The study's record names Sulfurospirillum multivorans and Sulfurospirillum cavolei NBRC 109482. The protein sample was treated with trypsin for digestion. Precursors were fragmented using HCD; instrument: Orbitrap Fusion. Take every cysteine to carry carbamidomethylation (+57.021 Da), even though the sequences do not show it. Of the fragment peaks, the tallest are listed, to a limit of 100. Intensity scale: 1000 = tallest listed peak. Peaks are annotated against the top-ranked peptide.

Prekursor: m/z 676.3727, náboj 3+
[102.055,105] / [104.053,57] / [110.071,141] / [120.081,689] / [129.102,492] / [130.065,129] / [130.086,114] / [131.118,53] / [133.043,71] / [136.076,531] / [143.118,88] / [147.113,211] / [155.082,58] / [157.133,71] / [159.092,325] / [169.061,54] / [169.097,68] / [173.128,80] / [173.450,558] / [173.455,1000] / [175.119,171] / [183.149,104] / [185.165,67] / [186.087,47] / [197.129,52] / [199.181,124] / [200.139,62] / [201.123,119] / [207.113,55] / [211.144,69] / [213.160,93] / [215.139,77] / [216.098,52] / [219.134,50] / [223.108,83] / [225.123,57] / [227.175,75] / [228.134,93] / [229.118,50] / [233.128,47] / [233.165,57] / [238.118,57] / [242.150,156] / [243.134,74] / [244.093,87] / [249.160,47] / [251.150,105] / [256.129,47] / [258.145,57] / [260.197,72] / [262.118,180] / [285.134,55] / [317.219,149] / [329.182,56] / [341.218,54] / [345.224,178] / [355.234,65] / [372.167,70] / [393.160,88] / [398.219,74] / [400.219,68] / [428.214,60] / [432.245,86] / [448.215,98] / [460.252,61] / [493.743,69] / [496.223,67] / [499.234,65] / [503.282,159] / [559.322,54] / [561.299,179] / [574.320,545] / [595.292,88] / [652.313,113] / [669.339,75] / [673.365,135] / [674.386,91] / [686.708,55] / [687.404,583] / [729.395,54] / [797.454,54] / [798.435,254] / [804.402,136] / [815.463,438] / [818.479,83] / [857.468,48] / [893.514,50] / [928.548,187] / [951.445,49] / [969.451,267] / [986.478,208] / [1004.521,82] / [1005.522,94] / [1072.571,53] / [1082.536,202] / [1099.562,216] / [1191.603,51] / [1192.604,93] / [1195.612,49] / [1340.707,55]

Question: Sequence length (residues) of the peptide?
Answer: It has 20 residues.

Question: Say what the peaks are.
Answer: 147.113 -> y1 +K, 260.197 -> y2 +I, 317.219 -> y3 +G, 432.245 -> y4 +D, 503.282 -> y5 +A, 574.320 -> y6 +A, 687.404 -> y7 +L, 815.463 -> y8 +Q, 928.548 -> y9 +L, 669.339 -> b7, 986.478 -> b10 +PYG, 1099.562 -> b11 +L, 1340.707 -> b13 +LQ, 129.102 -> y1-H2O, 130.086 -> y1-NH3, 797.454 -> y8-H2O, 798.435 -> y8-NH3, 496.223 -> b5-NH3, 595.292 -> b6-NH3, 652.313 -> b7-NH3, 969.451 -> b10-NH3, 1082.536 -> b11-NH3, 1195.612 -> b12-NH3, 143.118 -> a2, 244.093 -> int. ADG, 355.234 -> int. LLQ, 499.234 -> int. PMNVG, 104.053 -> Imm-M, 136.076 -> Imm-Y

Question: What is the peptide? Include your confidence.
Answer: LGPMNVGPYGLLQLAADGIK - 0.99

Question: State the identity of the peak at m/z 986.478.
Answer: The m/z 986.478 peak is b10, meaning the first 10 residues (LGPMNVGPYG), charge 1+.

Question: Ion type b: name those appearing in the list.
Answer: b7, b10, b11 and b13.

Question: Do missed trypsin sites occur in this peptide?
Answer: No.